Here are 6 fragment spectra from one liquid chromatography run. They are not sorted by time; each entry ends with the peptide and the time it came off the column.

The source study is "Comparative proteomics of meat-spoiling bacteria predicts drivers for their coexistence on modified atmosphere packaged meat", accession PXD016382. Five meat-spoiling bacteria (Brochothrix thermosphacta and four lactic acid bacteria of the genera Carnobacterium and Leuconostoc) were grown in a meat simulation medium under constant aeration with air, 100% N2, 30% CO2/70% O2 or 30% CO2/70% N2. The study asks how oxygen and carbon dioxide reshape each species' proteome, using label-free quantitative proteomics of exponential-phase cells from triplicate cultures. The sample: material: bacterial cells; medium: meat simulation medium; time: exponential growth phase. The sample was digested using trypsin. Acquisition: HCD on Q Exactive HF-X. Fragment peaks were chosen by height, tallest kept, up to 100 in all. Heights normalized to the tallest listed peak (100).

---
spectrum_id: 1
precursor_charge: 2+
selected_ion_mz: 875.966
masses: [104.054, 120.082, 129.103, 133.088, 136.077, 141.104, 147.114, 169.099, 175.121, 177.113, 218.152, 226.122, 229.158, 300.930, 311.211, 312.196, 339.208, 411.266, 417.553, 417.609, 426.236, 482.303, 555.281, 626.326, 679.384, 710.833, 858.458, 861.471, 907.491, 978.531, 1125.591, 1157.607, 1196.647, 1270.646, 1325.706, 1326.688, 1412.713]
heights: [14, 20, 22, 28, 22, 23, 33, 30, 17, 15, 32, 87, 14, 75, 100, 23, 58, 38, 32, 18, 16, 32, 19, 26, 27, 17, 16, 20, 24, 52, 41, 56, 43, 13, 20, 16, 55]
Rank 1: PAGISEAFAEVANYLAK
Confidence in the match: 99%
Fragment matches: y1 147.114; y2 218.152; y6 679.384; y8 907.491; y9 978.531; y10 1125.591; y11 1196.647; y12 1325.706; y13 1412.713; b2 169.099; b3 226.122; b4 339.208; b5 426.236; b6 555.281; b7 626.326; y1-H2O 129.103; a2 141.104; a4 311.211; immonium F 120.082; immonium Y 136.077
Recorded at 66.5 min

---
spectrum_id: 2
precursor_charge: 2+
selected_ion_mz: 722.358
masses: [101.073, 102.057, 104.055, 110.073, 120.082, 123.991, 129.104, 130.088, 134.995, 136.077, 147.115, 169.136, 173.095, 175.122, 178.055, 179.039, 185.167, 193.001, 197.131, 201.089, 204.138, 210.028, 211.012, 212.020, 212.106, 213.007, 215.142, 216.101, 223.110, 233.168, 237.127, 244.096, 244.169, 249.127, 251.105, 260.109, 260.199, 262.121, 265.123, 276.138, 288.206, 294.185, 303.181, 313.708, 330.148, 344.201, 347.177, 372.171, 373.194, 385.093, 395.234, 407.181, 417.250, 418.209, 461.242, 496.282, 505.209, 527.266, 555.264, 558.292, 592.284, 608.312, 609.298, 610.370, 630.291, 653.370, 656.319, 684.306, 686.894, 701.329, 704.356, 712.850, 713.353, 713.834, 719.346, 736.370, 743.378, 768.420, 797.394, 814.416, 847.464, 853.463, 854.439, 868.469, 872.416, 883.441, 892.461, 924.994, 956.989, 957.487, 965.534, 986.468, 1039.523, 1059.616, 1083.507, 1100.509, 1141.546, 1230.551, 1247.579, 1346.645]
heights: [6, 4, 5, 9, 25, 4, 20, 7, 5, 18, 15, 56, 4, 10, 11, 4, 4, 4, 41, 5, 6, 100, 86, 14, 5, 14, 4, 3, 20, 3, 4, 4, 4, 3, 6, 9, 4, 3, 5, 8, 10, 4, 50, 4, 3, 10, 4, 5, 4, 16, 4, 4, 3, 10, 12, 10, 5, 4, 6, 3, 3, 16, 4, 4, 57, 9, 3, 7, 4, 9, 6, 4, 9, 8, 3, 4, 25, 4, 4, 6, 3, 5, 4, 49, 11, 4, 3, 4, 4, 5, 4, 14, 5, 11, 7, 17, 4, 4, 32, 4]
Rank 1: PVFNNELPDDQR
Confidence in the match: 99%
Fragment matches: y1 175.122; y2 303.181; y3 418.209; y5 630.291; y6 743.378; y7 872.416; y8 986.468; y9 1100.509; y10 1247.579; y11 1346.645; b2 197.131; b3 344.201; b6 701.329; b7 814.416; y10-NH3 1230.551; b5-NH3 555.264; b6-NH3 684.306; b7-NH3 797.394; a2 169.136; parent-H2O^2 713.353; parent-NH3^2 713.834; int(FNNE) 505.209; immonium Q 101.073; immonium E 102.057; immonium F 120.082
Recorded at 41.0 min

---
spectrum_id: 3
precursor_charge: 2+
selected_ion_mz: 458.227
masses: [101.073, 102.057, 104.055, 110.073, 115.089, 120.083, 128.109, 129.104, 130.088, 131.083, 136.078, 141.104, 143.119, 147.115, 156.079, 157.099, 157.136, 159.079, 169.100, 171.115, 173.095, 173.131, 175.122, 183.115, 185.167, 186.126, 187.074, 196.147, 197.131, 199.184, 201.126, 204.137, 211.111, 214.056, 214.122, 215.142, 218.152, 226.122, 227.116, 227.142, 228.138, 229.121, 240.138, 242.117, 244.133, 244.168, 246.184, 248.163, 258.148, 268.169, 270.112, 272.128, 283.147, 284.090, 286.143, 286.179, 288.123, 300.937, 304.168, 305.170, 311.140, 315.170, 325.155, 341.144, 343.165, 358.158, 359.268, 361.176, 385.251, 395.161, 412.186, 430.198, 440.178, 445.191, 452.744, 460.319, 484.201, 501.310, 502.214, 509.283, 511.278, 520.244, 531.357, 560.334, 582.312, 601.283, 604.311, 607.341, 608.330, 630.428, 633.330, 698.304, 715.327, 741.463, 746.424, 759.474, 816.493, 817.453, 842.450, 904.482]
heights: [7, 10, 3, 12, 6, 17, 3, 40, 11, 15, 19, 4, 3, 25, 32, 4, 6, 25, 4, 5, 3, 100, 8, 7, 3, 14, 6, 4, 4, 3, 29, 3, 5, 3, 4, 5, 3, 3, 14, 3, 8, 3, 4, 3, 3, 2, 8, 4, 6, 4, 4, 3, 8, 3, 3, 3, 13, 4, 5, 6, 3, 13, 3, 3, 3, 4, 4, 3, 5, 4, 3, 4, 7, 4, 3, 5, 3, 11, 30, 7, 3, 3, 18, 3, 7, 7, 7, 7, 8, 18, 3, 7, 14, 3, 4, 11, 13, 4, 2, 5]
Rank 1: SLNVGSMAH
Confidence in the match: 99%
Fragment matches: y1 156.079; y2 227.116; y3 358.158; y4 445.191; y5 502.214; y6 601.283; y7 715.327; b2 201.126; b3 315.170; y5-H2O 484.201; y7-NH3 698.304; b2-H2O 183.115; a2 173.131; int(VGS-H2O) 226.122; int(VGS) 244.133; immonium M 104.055; immonium H 110.073
Recorded at 36.6 min

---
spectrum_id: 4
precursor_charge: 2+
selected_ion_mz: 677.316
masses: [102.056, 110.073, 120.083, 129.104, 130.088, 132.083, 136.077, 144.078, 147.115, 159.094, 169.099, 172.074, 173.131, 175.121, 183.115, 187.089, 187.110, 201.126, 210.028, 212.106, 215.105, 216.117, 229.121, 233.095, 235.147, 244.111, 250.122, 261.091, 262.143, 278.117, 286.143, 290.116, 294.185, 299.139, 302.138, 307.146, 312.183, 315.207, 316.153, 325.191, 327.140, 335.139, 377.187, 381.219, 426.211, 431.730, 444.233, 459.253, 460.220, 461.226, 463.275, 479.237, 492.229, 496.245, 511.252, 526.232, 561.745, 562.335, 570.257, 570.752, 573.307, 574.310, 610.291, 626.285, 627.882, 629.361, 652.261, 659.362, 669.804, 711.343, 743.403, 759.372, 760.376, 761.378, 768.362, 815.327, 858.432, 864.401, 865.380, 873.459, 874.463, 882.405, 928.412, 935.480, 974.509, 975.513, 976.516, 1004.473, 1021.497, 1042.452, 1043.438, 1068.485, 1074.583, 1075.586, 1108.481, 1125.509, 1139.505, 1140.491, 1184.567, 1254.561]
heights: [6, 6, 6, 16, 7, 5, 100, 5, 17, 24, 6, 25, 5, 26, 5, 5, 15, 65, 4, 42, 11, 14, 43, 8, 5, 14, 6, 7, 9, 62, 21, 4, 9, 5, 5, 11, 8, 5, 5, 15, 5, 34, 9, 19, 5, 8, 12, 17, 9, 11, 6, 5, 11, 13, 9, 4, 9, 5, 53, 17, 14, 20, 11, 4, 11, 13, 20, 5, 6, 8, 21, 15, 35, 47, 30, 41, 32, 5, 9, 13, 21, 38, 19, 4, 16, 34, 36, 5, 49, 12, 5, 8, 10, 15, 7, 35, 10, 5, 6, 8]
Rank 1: VEGWNGTNN[+0.9840]SFK
Confidence in the match: 95%
Fragment matches: y1 147.115; y2 294.185; y3 381.219; y4 496.245; y5 610.291; y6 711.343; y7 768.362; y8 882.405; y9 1068.485; y10 1125.509; y11 1254.561; b2 229.121; b3 286.143; y1-H2O 129.104; y1-NH3 130.088; y8-H2O 864.401; y8-NH3 865.380; y9-NH3^2 526.232; y10-NH3 1108.481; a2 201.126; immonium E 102.056; immonium F 120.083; immonium W 159.094
Recorded at 39.8 min

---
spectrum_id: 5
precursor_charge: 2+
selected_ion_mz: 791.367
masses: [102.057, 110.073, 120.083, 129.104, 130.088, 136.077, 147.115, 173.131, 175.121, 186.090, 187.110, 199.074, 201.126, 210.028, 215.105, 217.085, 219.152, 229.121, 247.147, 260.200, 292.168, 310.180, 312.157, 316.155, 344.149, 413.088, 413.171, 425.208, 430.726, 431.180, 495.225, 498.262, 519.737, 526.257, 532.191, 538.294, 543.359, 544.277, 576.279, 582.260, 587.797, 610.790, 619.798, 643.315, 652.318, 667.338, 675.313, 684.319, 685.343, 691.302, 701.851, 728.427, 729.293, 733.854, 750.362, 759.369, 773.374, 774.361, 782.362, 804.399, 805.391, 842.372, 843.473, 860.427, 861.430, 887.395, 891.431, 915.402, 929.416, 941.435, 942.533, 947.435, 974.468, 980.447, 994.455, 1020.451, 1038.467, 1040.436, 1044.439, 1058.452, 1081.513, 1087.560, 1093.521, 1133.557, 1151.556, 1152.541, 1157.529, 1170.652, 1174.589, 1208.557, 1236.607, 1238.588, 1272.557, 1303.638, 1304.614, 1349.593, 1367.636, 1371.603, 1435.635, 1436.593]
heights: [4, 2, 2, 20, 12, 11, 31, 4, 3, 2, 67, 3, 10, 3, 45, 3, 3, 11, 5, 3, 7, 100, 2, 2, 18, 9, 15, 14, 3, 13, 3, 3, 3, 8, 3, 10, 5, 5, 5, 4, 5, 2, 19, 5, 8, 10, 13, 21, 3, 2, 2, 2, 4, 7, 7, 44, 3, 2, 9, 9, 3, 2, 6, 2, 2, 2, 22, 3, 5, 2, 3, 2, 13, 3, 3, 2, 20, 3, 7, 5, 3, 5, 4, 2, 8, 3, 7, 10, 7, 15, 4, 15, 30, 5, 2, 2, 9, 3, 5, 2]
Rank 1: DVESLM[+15.9949]SHELDYK
Confidence in the match: 99%
Fragment matches: y1 147.115; y2 310.180; y3 425.208; y4 538.294; y5 667.338; y6 804.399; y7 891.431; y8 1038.467; y8^2 519.737; y9 1151.556; y9^2 576.279; y10 1238.588; y10^2 619.798; y11 1367.636; y11^2 684.319; y12^2 733.854; b2 215.105; b3 344.149; b4 431.180; b6 691.302; b8 915.402; b9 1044.439; b10 1157.529; b11 1272.557; y1-H2O 129.104; y1-NH3 130.088; y2-H2O 292.168; y8-CH4SO 974.468; y8-H2O 1020.451; y9-CH4SO 1087.560; y10-CH4SO 1174.589; y10-CH4SO^2 587.797; y10-H2O^2 610.790; y11-CH4SO 1303.638; y11-CH4SO^2 652.318; y11-H2O^2 675.313; y12-CH4SO^2 701.851; b4-H2O 413.171; b5-H2O 526.257; b9-CH4SO 980.447; b11-CH4SO 1208.557; a2 187.110; a3 316.155; parent-CH4SO^2 759.369; parent-H2O^2 782.362; int(SL-CO) 173.131; int(ES-H2O) 199.074; int(SL) 201.126; int(ES) 217.085; int(VE) 229.121; int(HELD) 495.225; immonium E 102.057; immonium H 110.073; immonium Y 136.077
Recorded at 45.7 min

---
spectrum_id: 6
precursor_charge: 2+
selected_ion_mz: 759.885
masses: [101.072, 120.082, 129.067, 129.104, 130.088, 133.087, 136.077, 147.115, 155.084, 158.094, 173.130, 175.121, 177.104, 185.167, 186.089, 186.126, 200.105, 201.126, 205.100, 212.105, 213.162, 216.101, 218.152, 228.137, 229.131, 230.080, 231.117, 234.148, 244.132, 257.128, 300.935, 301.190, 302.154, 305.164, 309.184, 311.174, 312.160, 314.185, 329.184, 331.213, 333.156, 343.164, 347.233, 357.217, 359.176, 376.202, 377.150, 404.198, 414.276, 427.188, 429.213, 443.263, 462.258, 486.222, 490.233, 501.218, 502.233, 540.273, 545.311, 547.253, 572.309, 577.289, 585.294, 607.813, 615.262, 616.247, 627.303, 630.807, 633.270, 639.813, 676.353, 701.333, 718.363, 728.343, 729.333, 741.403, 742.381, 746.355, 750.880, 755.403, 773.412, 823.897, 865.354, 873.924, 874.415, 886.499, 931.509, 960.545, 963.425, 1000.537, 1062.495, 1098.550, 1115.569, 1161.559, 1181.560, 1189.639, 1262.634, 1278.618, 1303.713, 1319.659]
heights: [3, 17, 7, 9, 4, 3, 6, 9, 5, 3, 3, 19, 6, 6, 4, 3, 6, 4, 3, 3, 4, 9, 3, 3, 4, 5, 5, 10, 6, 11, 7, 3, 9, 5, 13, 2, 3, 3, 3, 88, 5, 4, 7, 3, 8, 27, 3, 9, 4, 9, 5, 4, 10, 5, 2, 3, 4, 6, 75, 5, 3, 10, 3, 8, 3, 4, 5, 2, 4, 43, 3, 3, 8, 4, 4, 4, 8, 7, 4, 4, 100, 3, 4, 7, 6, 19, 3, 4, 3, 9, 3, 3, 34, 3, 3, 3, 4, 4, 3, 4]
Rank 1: AGAGFN[+0.9840]NIPVDDLSK
Confidence in the match: 95%
Fragment matches: y1 147.115; y2 234.148; y3 347.233; y4 462.258; y5 577.289; y6 676.353; y7 773.412; y8 886.499; y9 1000.537; y10 1115.569; y11 1262.634; y12 1319.659; b2 129.067; b3 200.105; b4 257.128; b5 404.198; b7 633.270; b8 746.355; y1-H2O 129.104; y1-NH3 130.088; y7-H2O 755.403; y10-NH3 1098.550; b6-H2O 501.218; b7-H2O 615.262; b7-NH3 616.247; b8-H2O 728.343; b8-NH3 729.333; a2 101.072; a4 229.131; a5 376.202; a8 718.363; parent-H2O^2 750.880; int(GAG) 186.089; int(PVD) 312.160; int(N[+0.9840]NI) 343.164; int(FN[+0.9840]N) 377.150; int(PVDD) 427.188; int(FN[+0.9840]NI) 490.233; int(PVDDL) 540.273; int(PVDDLS) 627.303; immonium F 120.082
Recorded at 48.9 min